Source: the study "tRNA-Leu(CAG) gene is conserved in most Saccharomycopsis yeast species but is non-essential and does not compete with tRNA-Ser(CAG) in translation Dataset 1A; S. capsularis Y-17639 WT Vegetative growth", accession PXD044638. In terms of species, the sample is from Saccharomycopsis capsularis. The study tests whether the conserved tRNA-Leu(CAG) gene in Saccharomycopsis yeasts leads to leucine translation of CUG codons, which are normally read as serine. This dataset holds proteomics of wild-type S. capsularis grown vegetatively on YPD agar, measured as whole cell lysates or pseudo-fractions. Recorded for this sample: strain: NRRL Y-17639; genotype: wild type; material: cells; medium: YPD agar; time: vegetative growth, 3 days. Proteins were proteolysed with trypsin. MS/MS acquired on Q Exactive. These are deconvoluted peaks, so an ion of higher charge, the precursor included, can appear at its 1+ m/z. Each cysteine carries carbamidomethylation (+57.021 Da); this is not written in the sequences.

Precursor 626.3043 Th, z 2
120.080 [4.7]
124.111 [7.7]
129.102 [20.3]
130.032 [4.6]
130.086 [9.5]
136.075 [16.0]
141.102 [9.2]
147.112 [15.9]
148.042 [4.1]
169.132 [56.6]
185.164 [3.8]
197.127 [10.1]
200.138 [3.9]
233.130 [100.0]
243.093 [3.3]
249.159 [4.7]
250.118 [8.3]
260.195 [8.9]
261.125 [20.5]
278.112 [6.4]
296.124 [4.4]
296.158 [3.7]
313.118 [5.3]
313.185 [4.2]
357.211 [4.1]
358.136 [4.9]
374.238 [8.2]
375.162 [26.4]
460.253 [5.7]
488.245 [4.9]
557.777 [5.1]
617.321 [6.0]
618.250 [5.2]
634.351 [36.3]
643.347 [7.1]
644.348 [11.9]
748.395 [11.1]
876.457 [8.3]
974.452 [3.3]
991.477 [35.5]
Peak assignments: 129.10 [y1-18], 130.09 [y1-17], 136.08 [imm(Y)], 147.11 [y1], 197.13 [b2-64], 233.13 [a2], 250.12 [int YN-28], 260.20 [y2], 261.13 [b2], 278.11 [int YN], 357.21 [y3-17], 358.14 [int N[Deamidated]GAN], 374.24 [y3], 375.16 [int NPY], 488.25 [int PYNI], 617.32 [y5-17], 618.25 [b6], 634.35 [y5], 748.40 [y6], 876.46 [y8], 974.45 [y9-17], 991.48 [y9]
Leading candidate: M[Oxidation]LN[Deamidated]GANPYNIK 0.95
Mods: oxidation on M1 and deamidation on N3; Intensity explained: 71%; Bonds covered: 7 of 10; Protein match: Phosphatidyl synthase (DASC09_042110, A0AAV5QQN8); Order not shown by the fragments: M1-L2, G4-A5, P7-Y8